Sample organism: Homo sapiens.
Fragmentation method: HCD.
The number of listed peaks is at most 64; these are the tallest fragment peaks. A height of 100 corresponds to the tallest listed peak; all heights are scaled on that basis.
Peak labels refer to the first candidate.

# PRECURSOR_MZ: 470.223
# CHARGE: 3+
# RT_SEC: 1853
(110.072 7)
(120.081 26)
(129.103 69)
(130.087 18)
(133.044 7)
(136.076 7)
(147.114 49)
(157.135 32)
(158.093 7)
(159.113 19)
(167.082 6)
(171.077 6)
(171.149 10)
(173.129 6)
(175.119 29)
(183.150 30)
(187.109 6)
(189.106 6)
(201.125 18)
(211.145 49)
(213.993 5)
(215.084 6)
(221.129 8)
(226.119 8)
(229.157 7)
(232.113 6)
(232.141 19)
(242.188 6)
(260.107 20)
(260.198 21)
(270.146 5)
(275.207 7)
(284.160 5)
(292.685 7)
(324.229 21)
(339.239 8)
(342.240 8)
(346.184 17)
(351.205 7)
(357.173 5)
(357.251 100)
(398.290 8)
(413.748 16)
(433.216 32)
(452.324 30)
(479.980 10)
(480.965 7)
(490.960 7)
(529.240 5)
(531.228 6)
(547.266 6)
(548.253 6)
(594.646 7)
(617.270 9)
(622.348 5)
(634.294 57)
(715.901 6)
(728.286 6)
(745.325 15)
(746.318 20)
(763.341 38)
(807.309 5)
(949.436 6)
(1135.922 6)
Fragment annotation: 175.119 = y1 +R, 232.141 = y2 +G, 346.184 = y3 +N, 433.216 = y4 +S, 547.266 = y5 +N, 634.294 = y6 +S, 763.341 = y7 +E, 949.436 = y9 +SV, 260.107 = b2 +C[+57.0215]V, 158.093 = y1-17, 617.270 = y6-17, 745.325 = y7-18, 133.044 = a1, 232.113 = a2
Interpretation: C[+57.0215]VVTSVESNSNGR
Assignment confidence: 0.99
Runners-up: none found
Monoisotopic mass: 1407.6412 Da
Explained intensity: 26%
Protein's organism: Homo sapiens
Observed mass: 1407.647 Da
Order not fixed by the main ion series: C1-V2, V3-T4, S5-V6